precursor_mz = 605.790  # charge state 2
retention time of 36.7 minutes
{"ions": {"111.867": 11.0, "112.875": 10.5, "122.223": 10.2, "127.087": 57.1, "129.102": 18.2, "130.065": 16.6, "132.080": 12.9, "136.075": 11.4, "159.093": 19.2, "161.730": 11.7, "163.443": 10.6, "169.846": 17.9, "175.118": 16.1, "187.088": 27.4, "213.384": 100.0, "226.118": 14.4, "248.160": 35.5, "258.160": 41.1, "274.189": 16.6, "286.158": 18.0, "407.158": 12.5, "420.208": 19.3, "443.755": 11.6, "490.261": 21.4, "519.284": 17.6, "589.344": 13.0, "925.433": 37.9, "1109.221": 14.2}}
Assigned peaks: y2 +TK (248.160); y4 +GD (420.208); y5 +V (519.284); y9 (925.433); b2 +VW (286.158); y1-H2O (129.102); a2 (258.160); int. GADY (407.158); imm Y (136.075); imm W (159.093)
Ranked matches:
1) VWGADYVGDTK, 0.90
Mods: none
Chemical formula: C55H79N13O18
Monoisotopic mass: 1209.5666 Da
Intensity explained: 37%
Bond coverage: 4 of 10
Protein's organism: Mycobacterium tuberculosis
Observed mass: 1209.565 Da

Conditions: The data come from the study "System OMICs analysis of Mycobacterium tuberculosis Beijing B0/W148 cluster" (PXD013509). Sampled organism(s): Mycobacterium tuberculosis. The protease here was trypsin. MS used: Q Exactive.